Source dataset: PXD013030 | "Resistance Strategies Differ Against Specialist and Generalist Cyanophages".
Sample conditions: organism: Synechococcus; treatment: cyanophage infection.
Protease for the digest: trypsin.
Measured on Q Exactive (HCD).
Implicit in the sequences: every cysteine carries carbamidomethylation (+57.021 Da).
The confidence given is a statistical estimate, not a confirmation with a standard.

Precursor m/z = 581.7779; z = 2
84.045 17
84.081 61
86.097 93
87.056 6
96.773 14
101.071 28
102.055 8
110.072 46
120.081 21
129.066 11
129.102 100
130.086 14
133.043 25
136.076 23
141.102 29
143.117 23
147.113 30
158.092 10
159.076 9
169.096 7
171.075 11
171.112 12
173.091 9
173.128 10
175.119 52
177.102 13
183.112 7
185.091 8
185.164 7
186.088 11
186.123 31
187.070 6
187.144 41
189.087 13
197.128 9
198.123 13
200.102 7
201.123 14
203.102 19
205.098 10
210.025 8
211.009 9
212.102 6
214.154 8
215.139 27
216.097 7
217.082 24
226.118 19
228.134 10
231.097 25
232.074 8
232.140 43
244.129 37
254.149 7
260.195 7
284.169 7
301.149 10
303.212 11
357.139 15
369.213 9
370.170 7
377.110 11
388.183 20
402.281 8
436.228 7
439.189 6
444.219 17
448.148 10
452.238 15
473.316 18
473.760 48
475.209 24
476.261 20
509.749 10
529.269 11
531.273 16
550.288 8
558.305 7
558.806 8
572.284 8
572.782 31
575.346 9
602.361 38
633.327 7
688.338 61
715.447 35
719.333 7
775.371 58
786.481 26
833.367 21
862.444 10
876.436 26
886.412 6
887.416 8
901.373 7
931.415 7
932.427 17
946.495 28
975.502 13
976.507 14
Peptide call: SGN[Deamidated]KSPFPDGR 99%
Calculated mass: 1161.5415 Da; Precursor mass error: -0.2 ppm; Intensity explained: 23%; Neutral mass: 1161.541 Da
Explained peaks: 175.119 -> y1; 232.140 -> y2; 444.219 -> y4; 688.338 -> y6; 775.371 -> y7; 452.238 -> y8^2; 509.749 -> y9^2; 388.183 -> b4; 475.209 -> b5; 719.333 -> b7; 931.415 -> b9; 158.092 -> y1-NH3; 370.170 -> b4-H2O; 301.149 -> internal GN[Deamidated]K; 84.081 -> imm(K-NH3); 120.081 -> imm(F)